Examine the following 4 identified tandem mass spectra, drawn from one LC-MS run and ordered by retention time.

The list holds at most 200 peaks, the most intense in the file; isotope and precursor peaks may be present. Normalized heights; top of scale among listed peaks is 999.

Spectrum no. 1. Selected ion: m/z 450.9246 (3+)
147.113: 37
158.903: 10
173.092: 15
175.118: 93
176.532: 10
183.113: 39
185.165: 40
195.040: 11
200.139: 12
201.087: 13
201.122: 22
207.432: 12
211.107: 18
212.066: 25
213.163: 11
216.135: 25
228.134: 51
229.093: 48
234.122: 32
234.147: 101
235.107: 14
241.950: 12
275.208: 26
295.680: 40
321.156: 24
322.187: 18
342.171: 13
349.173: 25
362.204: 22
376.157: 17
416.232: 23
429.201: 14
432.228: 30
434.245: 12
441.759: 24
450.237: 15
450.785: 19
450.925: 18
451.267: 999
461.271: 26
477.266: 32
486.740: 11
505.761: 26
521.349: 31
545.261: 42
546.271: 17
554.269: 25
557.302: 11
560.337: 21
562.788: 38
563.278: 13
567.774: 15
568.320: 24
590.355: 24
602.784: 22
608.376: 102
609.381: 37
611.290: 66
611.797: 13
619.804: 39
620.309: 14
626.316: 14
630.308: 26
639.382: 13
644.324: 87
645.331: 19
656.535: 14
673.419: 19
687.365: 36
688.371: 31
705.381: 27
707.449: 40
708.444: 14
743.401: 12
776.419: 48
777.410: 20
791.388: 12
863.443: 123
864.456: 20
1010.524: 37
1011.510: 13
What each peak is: 147.113 y1 +K, 275.208 y2 +K, 521.349 y4 +FV, 608.376 y5 +S, 707.449 y6 +V, 568.320 y10^2+, 216.135 b2 +SK, 545.261 b5 +AEE, 644.324 b6 +V, 743.401 b7 +V, 590.355 y5-18, 626.316 b6-18, 450.925 precursor^3+, 429.201 AEEV internal, 609.381 y5 M+1, 645.331 b6 M+1
ID: SKAEEVVSFVKK
ID confidence: near certain
Monoisotopic mass: 1349.7555 Da
From protein: FUN14 domain-containing protein 2 (Fundc2, A0A061HYK1)
Order not shown by the fragments: S1-K2, A3-E5, F9-V10

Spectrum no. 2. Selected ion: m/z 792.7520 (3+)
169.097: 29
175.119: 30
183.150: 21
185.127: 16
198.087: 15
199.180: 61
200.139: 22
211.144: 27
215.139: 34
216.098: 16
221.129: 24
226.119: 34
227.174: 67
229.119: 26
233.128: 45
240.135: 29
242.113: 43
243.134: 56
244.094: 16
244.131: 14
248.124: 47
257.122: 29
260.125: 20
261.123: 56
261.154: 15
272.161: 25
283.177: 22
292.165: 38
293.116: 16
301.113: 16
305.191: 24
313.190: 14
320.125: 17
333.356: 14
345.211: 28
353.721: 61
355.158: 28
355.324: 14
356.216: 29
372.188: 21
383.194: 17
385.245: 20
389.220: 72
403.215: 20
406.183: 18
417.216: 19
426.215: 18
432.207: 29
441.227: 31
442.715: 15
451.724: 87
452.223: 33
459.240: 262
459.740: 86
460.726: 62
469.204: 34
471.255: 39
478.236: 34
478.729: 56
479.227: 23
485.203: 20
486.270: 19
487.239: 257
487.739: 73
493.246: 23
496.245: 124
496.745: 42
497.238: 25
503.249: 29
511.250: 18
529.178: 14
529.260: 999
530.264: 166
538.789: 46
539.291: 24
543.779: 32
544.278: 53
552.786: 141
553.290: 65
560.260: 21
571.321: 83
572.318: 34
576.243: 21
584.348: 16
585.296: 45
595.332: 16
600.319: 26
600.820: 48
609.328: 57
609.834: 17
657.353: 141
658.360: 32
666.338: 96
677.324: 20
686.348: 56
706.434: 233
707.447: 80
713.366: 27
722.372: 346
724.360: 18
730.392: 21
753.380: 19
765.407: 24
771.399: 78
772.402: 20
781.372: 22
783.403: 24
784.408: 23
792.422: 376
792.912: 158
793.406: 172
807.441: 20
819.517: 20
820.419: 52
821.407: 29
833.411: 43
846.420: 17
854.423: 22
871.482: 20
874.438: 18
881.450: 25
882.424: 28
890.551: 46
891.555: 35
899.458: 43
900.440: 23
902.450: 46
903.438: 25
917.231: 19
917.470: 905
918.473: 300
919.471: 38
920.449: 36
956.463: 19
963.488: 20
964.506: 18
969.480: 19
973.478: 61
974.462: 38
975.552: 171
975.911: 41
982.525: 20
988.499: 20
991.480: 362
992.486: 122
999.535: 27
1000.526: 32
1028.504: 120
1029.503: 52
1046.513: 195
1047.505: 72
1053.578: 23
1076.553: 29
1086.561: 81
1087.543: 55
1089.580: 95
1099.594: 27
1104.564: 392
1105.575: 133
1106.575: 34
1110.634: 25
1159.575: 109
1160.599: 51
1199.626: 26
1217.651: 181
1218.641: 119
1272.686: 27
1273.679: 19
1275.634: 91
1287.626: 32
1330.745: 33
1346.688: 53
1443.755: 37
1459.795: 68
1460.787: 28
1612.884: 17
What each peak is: 248.124 y2 +TQ, 432.207 y4 +PS, 529.260 y5 +P, 657.353 y6 +K, 820.419 y7 +Y, 917.470 y8 +P, 459.240 y8^2+, 1046.513 y9 +E, 1272.686 y11 +LL, 244.094 b3 +GAD, 372.188 b4 +K, 471.255 b5 +V, 585.296 b6 +N, 686.348 b7 +T, 833.411 b8 +F, 417.216 b8^2+, 920.449 b9 +S, 460.726 b9^2+, 991.480 b10 +A, 496.245 b10^2+, 1104.564 b11 +L, 552.786 b11^2+, 1217.651 b12 +L, 609.328 b12^2+, 1330.745 b13 +L, 730.392 b14^2+ +E, 511.250 y5-18, 899.458 y8-18, 900.440 y8-17, 1028.504 y9-18, 355.158 b4-17, 451.724 b9-18^2+, 973.478 b10-18, 974.462 b10-17, 487.239 b10-18^2+, 1086.561 b11-18, 1087.543 b11-17, 543.779 b11-18^2+, 544.278 b11-17^2+, 1199.626 b12-18, 600.319 b12-18^2+, 600.820 b12-17^2+, 964.506 b18-17^2+, 216.098 a3, 963.488 a10, 185.127 AL internal, 199.180 LL-28 internal, 215.139 LE-28 internal, 227.174 LL internal, 233.128 PY-28 internal, 243.134 LE internal, 261.123 PY internal, 272.161 SAL internal, 292.165 YK internal, 356.216 LLE internal, 383.194 PPST internal, 385.245 SALL internal, 389.220 PYK internal, 486.270 PYKP internal, 503.249 LEPY internal, 452.223 b9-18^2+ M+1, 459.740 y8^2+ M+1, 487.739 b10-18^2+ M+1, 496.745 b10^2+ M+1, 530.264 y5 M+1, 553.290 b11^2+ M+1, 609.834 b12^2+ M+1, 658.360 y6 M+1, 918.473 y8 M+1, 919.471 y8 M+2, 992.486 b10 M+1, 1029.503 y9-18 M+1, 1105.575 b11 M+1, 1106.575 b11 M+2, 1273.679 y11 M+1
ID: GADKVNTFSALLLEPYKPPSTQ
ID confidence: near certain
Monoisotopic mass: 2375.2373 Da
Order not shown by the fragments: G1-D3, P19-S20, T21-Q22
Another precursor seems to contribute: AAPAGENPLVFLC(+57.02)AR (2+), giving 175.119 y1, 240.135 b3, 406.183 y3, 497.238 b6, 666.338 y5, 765.407 y6, 1089.580 y9, 1346.688 y12

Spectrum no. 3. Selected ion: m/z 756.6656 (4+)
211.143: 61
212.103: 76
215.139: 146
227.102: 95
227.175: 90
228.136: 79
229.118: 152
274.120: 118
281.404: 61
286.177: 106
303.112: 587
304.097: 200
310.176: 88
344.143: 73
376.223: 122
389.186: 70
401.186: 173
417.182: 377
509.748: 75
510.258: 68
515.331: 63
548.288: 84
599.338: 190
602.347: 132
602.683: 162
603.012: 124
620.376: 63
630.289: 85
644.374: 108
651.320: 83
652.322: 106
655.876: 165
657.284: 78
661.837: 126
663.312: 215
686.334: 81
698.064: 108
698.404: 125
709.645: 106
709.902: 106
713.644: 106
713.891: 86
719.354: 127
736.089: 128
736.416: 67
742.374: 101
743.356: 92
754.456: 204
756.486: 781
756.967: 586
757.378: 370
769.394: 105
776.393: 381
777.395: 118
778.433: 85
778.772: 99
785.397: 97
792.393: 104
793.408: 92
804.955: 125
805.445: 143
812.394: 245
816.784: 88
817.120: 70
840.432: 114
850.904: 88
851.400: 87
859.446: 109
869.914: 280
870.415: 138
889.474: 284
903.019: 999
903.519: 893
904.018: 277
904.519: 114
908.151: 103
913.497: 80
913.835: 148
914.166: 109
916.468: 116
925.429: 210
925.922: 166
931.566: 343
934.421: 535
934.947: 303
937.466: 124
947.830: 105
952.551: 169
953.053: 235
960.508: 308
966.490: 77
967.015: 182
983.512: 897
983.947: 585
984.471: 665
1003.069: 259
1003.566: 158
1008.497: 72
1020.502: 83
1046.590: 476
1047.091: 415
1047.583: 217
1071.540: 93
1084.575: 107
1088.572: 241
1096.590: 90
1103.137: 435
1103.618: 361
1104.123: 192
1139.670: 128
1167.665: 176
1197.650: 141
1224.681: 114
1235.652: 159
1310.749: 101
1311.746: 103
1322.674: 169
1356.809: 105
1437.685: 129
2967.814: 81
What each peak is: 515.331 y4, 644.374 y5 +E, 1356.809 y12, 804.955 y14^2+ +HD, 903.019 y16^2+ +PV, 602.347 y16^3+, 952.551 y17^2+ +V, 1003.069 y18^2+ +T, 1046.590 y19^2+ +S, 698.064 y19^3+, 1103.137 y20^2+ +L, 778.433 y22^3+ +GA, 913.497 y26^3+, 713.644 y27^4+ +I, 286.177 b3 +TAI, 754.456 y6-18, 602.683 y16^3+ M+1, 603.012 y16^3+ M+2, 698.404 y19^3+ M+1, 713.891 y27^4+ M+1, 778.772 y22^3+ M+1, 903.519 y16^2+ M+1, 904.018 y16^2+ M+2, 904.519 y16^2+ M+3, 913.835 y26^3+ M+1, 914.166 y26^3+ M+2, 953.053 y17^2+ M+1, 1003.566 y18^2+ M+1, 1047.091 y19^2+ M+1
ID: TAIGSFNGALSTVPVHDLGTTVIKEVLQR
ID confidence: very likely
Monoisotopic mass: 3022.6451 Da
Order not shown by the fragments: T1-A2, G4-N7, G8-A9, P14-V15, H16-D17, L18-K24, V26-R29
Another precursor seems to contribute: NGMVEDWDSFQAILDHTYK (3+), giving 303.112 b3, 310.176 y2, 663.312 y5, 776.393 y6, 889.474 y7, 960.508 y8, 1088.572 y9, 1322.674 y11

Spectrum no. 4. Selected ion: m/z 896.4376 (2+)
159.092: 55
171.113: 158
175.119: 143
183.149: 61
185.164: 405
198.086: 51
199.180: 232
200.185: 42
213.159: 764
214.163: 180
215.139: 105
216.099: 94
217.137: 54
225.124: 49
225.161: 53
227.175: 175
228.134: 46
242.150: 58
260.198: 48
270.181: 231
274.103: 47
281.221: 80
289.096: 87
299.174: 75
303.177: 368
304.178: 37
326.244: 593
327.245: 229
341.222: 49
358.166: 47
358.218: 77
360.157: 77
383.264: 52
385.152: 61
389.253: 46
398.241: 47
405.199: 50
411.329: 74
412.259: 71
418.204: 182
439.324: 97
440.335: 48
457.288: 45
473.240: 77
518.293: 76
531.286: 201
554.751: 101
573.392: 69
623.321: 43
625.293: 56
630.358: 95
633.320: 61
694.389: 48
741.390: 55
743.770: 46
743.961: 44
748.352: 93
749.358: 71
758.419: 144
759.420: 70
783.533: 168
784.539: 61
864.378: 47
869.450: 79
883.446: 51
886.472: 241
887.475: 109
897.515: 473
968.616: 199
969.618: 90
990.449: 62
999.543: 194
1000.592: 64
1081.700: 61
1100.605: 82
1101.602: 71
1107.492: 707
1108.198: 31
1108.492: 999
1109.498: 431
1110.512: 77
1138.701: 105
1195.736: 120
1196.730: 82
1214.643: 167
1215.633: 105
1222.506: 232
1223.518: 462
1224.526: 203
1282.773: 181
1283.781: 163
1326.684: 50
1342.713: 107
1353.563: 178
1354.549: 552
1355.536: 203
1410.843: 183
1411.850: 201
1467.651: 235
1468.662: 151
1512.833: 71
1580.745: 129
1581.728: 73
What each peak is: 175.119 y1 +R, 518.293 y4 +LTE, 633.320 y5 +D, 748.352 y6 +D, 1107.492 y9 +PFD, 1353.563 y11 +MD, 213.159 b2 +IV, 326.244 b3 +I, 439.324 b4 +I, 185.164 a2, 358.218 IIM internal, 360.157 IMD internal, 457.288 VIIM internal, 473.240 IIMD internal, 214.163 b2 M+1, 327.245 b3 M+1, 749.358 y6 M+1
ID: IVIIMDPFDDDLTER
ID confidence: very likely
Monoisotopic mass: 1790.8761 Da
From protein: Long-chain-fatty-acid--CoA ligase (Acsl5, A0A8C2MK35)
Order not shown by the fragments: I1-V2, M5-D6, P7-D9, L12-E14
Another precursor seems to contribute: VAVLGASGGIGQPLSLLLK (2+), giving 171.113 b2, 260.198 y2, 270.181 b3, 383.264 b4, 783.533 y7, 968.616 y9, 1081.700 y10, 1195.736 y12, 1282.773 y13

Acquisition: The sample analysed here came from Cricetulus griseus. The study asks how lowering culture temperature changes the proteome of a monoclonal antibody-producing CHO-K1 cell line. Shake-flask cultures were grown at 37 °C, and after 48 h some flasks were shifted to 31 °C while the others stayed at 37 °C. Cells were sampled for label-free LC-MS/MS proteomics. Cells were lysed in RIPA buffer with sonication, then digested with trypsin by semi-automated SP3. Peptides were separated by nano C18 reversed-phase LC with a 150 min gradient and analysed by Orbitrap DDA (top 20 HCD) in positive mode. Recorded for this sample: strain: CHO-K1 (monoclonal antibody producing); material: cells; medium: SFM-II; treatment: 37 °C (no shift). Proteins were digested with trypsin. Spectra from Orbitrap Eclipse, fragmentation method HCD.